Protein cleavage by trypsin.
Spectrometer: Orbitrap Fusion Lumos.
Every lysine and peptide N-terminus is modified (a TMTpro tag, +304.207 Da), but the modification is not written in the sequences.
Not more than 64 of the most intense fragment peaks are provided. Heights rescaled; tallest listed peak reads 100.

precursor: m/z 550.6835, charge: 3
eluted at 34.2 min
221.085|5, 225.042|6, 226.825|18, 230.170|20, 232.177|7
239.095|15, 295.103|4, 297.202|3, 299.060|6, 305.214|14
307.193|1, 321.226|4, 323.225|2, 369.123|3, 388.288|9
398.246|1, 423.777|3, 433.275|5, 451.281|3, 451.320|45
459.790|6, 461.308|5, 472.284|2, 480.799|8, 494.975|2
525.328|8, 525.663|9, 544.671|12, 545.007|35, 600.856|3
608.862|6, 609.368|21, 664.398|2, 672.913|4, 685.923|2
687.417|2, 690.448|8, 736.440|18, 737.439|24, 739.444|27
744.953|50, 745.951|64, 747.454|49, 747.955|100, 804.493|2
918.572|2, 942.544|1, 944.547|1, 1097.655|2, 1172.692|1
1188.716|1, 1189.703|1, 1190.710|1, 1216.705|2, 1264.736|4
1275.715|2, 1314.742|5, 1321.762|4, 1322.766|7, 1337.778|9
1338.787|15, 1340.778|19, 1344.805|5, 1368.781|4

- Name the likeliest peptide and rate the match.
  RLTERPAAK
ID confidence: 95%

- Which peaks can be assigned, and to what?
  451.320 y1+, 545.007 parent-NH3+++, 305.214 intact tag, 544.671 parent-H2O+++, 690.448 y4+, 480.799 b5++, 461.308 b1+, 297.202 y3++, 423.777 y5++, 472.284 b5-NH3++, 804.493 b4+, 1190.710 y8+ 13C, 1189.703 y8+, 1172.692 y8-NH3+

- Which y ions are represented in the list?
  y1, y3, y4, y5 and y8.

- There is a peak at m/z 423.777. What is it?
  m/z 423.777 = y5++; the last 5 residues (RPAAK), charge 2+.